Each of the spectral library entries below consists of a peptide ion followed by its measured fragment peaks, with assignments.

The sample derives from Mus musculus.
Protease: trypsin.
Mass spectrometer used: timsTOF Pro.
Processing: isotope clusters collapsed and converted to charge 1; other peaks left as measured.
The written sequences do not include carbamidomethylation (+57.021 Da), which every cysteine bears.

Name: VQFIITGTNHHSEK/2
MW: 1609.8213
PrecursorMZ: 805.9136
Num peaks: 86
245.775 11
261.155 24
272.123 14
287.174 33
329.180 15
329.220 15
367.209 17
375.201 130 b3
389.217 16 internal QFI
418.214 11
428.255 12
457.168 16
473.305 16
475.293 17 internal FIIT
488.284 63 b4
503.729 17
520.249 34
528.301 15
533.791 38
546.764 29
555.297 15
561.268 19
562.791 24
584.265 24
589.328 22
618.816 17 y11++
628.805 17
633.294 16
648.282 22
648.323 30
670.339 19
690.396 17
701.335 21
701.406 21
703.420 25
722.409 27
732.862 18 b13++
734.869 42
747.868 25 y13-NH3++
751.341 20 y6
759.434 19 b7
793.411 17
798.857 16
807.947 19
808.069 23
808.901 18
809.069 25
840.449 19
853.399 16
865.454 17
883.453 15
891.407 12 y8-H2O
906.892 23
909.419 126 y8
909.896 10
925.550 22
949.019 16
957.526 12
974.511 18
977.432 14
992.443 17 y9-H2O
992.964 15
995.466 17
1010.463 116 y9
1027.008 16
1027.492 18
1039.554 17
1060.896 24
1068.469 14
1074.540 15
1078.528 14
1089.635 11
1123.546 137 y10
1126.580 13
1221.617 14
1236.634 20 y11
1239.739 11
1365.685 25 y12-H2O
1383.681 34
1383.701 236 y12
1424.789 28
1576.801 24
1592.809 134
1610.822 999 parent
1965.973 17
2701.160 14
Assignment confidence: firm, 99%

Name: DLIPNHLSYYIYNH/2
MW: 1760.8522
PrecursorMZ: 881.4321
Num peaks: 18
349.161 11 internal PNH
433.180 25 y3
546.263 12 y4
690.356 10 b6
768.876 11
803.439 17 b7
883.079 15
959.423 27 y7
1209.568 17 y9
1402.644 46 y11-H2O
1420.659 238 y11
1533.746 17 y12
1699.801 17
1743.833 84
1761.849 999 parent
2159.071 12
2223.074 46
2336.150 14
Assignment confidence: firm, 99%